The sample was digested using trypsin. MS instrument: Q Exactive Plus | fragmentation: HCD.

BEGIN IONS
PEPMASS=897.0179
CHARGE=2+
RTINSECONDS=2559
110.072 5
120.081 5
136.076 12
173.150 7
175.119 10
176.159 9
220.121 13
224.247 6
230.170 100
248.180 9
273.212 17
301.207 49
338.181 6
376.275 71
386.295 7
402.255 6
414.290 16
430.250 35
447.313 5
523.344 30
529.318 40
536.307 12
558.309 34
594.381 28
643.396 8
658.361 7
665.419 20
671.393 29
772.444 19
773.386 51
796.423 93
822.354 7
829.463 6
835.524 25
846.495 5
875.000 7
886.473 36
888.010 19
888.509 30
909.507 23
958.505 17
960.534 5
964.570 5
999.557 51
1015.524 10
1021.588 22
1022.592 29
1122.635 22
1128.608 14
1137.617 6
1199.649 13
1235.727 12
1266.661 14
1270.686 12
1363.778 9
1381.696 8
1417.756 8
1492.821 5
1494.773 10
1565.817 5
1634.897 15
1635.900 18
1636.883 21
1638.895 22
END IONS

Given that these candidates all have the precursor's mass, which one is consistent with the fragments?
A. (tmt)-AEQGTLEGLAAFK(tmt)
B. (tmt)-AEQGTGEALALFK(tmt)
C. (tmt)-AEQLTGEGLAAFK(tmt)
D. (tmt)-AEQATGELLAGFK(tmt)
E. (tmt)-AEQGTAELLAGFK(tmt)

C, (tmt)-AEQLTGEGLAAFK(tmt). Matched b and y fragment ions: 19 for A, 11 for B, 23 for C, 10 for D and 10 for E.

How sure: 0.99
Identified fragments:
m/z 376.275: y1
m/z 523.344: y2
m/z 594.381: y3
m/z 665.419: y4
m/z 835.524: y6
m/z 964.570: y7
m/z 1021.588: y8
m/z 1122.635: y9
m/z 1235.727: y10
m/z 1363.778: y11
m/z 1492.821: y12
m/z 301.207: b1
m/z 430.250: b2
m/z 558.309: b3
m/z 671.393: b4
m/z 772.444: b5
m/z 829.463: b6
m/z 958.505: b7
m/z 1015.524: b8
m/z 1128.608: b9
m/z 1199.649: b10
m/z 1270.686: b11
m/z 1417.756: b12
m/z 273.212: a1
m/z 402.255: a2
m/z 643.396: a4
m/z 888.010: parent-H2O^2
m/z 888.509: parent-NH3^2
m/z 120.081: immonium F
m/z 230.170: tag ion
Probable second peptide in the scan: (tmt)-AIDEDILPYC(cam)K(tmt)/2 at m/z 897.99, with b2 414.290, b3 529.318, y2 536.307, b4 658.361, b5 773.386, y4 796.423, b6 886.473, y5 909.507, b7 999.557, y6 1022.592, y7 1137.617, y8 1266.661, y9 1381.696, y10 1494.773